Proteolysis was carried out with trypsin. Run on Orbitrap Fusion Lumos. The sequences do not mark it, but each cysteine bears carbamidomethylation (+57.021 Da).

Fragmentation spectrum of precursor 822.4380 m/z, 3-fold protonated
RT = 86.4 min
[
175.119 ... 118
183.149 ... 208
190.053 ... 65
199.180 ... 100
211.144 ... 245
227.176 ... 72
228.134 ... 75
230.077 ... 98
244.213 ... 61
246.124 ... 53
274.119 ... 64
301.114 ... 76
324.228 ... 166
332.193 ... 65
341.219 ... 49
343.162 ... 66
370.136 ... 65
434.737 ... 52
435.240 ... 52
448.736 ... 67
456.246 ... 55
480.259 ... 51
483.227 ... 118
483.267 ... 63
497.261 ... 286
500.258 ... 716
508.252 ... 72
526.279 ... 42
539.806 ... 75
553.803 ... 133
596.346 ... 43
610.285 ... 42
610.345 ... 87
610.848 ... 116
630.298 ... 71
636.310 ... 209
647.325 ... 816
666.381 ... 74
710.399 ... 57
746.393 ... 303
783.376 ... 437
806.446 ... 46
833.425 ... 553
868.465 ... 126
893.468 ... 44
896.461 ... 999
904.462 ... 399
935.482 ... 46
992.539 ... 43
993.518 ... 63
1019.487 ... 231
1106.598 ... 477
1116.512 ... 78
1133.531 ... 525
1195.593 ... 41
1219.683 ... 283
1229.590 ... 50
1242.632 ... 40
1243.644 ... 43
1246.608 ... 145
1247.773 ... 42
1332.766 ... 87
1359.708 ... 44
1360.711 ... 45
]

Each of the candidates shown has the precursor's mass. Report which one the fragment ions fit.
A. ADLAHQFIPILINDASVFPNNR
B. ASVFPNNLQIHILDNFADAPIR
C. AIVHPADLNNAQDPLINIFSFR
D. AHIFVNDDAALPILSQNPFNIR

A = ADLAHQFIPILINDASVFPNNR. b and y ions matched to peaks: 22 for A, 2 for B, 1 for C and 1 for D.

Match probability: 99%
Peak labels: b8 (896.461), y5 (647.325), y4 (500.258), y7 (833.425), y10 (1133.531), b10 (1106.598), b7 (783.376), y8 (904.462), y6 (746.393), b9++ (497.261), b11 (1219.683), int(IP) (211.144), y9 (1019.487), b6 (636.310), int(IP-CO) (183.149), int(IPI) (324.228), y11 (1246.608), b10++ (553.803), a8 (868.465), y1 (175.119), y4-NH3 (483.227), b11++ 13C (610.848), int(IL-CO) (199.180), int(ND) (230.077), b12 (1332.766), b11++ (610.345), y10-NH3 (1116.512), int(NDA) (301.114), int(IN) (228.134), int(PILIND) (666.381), b5 (508.252), int(IL) (227.176), y5-NH3 (630.298), b8++ (448.736), int(IND) (343.162), b9 (993.518), int(LIND) (456.246), a5 (480.259), y11-NH3 (1229.590), int(LIN) (341.219), y12 13C (1360.711), y12 (1359.708), int(HQFI) (526.279)